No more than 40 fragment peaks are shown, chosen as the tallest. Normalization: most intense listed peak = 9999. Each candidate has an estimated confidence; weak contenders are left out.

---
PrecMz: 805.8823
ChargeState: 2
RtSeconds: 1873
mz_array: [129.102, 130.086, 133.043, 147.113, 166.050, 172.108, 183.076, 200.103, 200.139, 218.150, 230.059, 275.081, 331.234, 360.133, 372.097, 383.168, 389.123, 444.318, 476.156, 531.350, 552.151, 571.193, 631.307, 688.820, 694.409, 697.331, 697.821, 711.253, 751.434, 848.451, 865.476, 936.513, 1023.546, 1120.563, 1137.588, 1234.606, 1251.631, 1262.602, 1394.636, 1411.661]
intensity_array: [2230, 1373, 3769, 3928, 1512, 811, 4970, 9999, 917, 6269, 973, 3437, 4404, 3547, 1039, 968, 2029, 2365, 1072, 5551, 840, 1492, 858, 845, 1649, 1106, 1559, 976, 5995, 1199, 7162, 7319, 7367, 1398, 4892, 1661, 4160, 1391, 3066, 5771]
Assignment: AQC[Carbamidomethyl]NNSANGYSLLAK - 0.99
PTMs: carbamidomethylation on C3; Formula: C66H107N21O24S; Theoretical neutral mass: 1609.7519 Da; Intensity explained: 92%; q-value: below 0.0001; Precursor neutral mass: 1609.750 Da
Peak annotations: 129.10 = y1-H2O; 130.09 = y1-NH3; 133.04 = imm(C(cam)); 147.11 = y1; 172.11 = a2; 183.08 = b2-NH3; 200.10 = b2; 200.14 = y2-H2O; 218.15 = y2; 275.08 = int. C[Carbamidomethyl]N; 331.23 = y3; 360.13 = b3; 389.12 = int. C[Carbamidomethyl]NN; 444.32 = y4; 476.16 = int. C[Carbamidomethyl]NNS; 531.35 = y5; 571.19 = b5-NH3; 694.41 = y6; 697.33 = y13-H2O++; 697.82 = y13-NH3++; 751.43 = y7; 848.45 = y8-NH3; 865.48 = y8; 936.51 = y9; 1023.55 = y10; 1120.56 = y11-NH3; 1137.59 = y11; 1234.61 = y12-NH3; 1251.63 = y12; 1394.64 = y13-NH3; 1411.66 = y13

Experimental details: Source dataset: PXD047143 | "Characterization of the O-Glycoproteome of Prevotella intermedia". Origin (species): Prevotella intermedia ATCC 25611 = DSM 20706. Sample details: strain: ATCC 25611. Protein digestion was performed with trypsin. Data acquired on Orbitrap Fusion Lumos.